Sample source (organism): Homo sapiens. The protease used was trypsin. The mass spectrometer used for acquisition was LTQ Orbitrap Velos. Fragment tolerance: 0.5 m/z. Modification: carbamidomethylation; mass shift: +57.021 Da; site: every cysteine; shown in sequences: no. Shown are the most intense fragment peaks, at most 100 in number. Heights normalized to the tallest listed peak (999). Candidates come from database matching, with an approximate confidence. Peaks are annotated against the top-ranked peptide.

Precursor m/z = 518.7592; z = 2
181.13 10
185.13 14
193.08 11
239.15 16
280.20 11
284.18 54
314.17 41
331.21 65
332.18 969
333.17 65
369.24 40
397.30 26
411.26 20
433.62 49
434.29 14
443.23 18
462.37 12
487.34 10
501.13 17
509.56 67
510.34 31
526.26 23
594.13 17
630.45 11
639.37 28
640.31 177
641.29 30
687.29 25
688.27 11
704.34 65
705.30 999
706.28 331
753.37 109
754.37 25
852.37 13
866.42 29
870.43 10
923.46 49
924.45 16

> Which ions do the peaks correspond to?
| m/z | ion |
|---|---|
| 185.13 | y1+ +R[Label:13C(6)15N(4)] |
| 332.18 | y2+ +F |
| 443.23 | b3+ +R[Label:13C(6)15N(4)]FE |
| 705.30 | b5+ +FD |
| 687.29 | b5-H2O+ |
| 706.28 | b5+ isotope |

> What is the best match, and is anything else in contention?
R[Label:13C(6)15N(4)]FEFDFR[Label:13C(6)15N(4)]
Conf.: very high, 99%

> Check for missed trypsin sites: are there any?
It has none.